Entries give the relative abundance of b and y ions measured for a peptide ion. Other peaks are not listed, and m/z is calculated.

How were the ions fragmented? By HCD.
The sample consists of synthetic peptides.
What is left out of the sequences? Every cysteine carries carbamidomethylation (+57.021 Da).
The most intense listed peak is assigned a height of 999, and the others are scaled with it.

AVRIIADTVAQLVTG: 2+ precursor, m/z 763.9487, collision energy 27
171.113 20 b2
177.087 210 y2
276.155 90 y3
327.214 40 b3
389.239 40 y4
420.751 110 b8^2+
440.298 20 b4
470.285 539 b9^2+
505.803 699 b10^2+
517.298 20 y5
553.382 120 b5
569.833 999 b11^2+
624.419 70 b6
626.375 729 b12^2+
675.909 130 b13^2+
726.433 270 b14^2+
739.446 110 b7
840.494 200 b8
939.562 410 b9
1010.599 310 b10
1138.658 629 b11
1251.742 280 b12
1350.810 80 b13

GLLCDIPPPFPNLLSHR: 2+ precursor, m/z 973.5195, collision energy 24
175.119 40 y1
284.197 10 b3
399.210 50 y3
444.228 10 b4
512.294 40 y4
559.254 170 b5
637.854 809 y11^2+
672.339 490 b6
694.396 110 y12^2+
769.391 50 b7
831.925 40 y14^2+
836.474 70 y7
888.467 20 y15^2+
1080.595 10 y9
1110.565 10 b10
1177.648 170 y10
1274.700 999 y11

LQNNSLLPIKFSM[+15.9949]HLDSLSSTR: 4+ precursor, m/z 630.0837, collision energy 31
175.119 143 y1
242.150 642 b2
356.193 48 b3
450.231 143 y4
508.262 95 y9^2+
508.921 48 y13^3+
547.292 48 b14^3+
563.315 48 y5
578.966 380 y15^3+
616.661 166 y16^3+
625.296 95 y11^2+
650.347 214 y6
652.340 48 b17^3+
654.356 48 y17^3+
670.352 71 b6
683.366 143 y18^3+
698.830 119 y12^2+
721.381 238 y19^3+
748.056 71 b20^3+
759.395 690 y20^3+
762.877 143 y13^2+
765.374 452 y7
802.081 95 y21^3+
819.419 119 y14^2+
820.435 48 b14^2+
867.946 999 y15^2+
878.458 166 y8
880.489 71 b8
924.488 285 y16^2+
981.030 95 y17^2+
1015.517 71 y9
1024.546 48 y18^2+

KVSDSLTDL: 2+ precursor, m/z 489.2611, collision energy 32
132.102 978 y1
228.171 85 b2
247.129 999 y2
315.203 149 b3
348.177 85 y3
430.230 276 b4
517.262 617 b5
630.346 553 b6
731.393 298 b7
846.420 744 b8

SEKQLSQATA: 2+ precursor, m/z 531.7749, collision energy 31
191.103 999 y2
217.082 300 b2
345.177 130 b3
401.209 140 b7^2+
436.727 70 b8^2+
473.235 290 b4
586.320 480 b5
673.352 230 b6
801.410 270 b7
846.468 180 y8
872.447 210 b8

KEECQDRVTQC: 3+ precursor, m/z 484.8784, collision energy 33
179.048 999 y1
258.145 40 b2
307.107 20 y2
387.187 70 b3
473.706 310 b7^2+
523.240 120 b8^2+
547.218 50 b4
573.764 270 b9^2+
637.793 310 b10^2+
778.351 20 y6
790.304 50 b6
906.410 20 y7
946.405 30 b7

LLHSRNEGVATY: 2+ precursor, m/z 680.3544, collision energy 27
182.081 300 y1
227.175 60 b2
283.129 549 y2
354.166 90 y3
364.234 200 b3
425.730 40 b7^2+
451.266 20 b4
454.241 450 b8^2+
503.775 769 b9^2+
539.294 999 b10^2+
567.270 629 y10^2+
589.817 539 b11^2+
607.367 30 b5
623.812 70 y11^2+
721.410 40 b6
850.453 110 b7
907.474 220 b8
909.442 40 y8
996.474 280 y9
1006.543 480 b9
1077.580 559 b10
1133.533 200 y10
1178.628 80 b11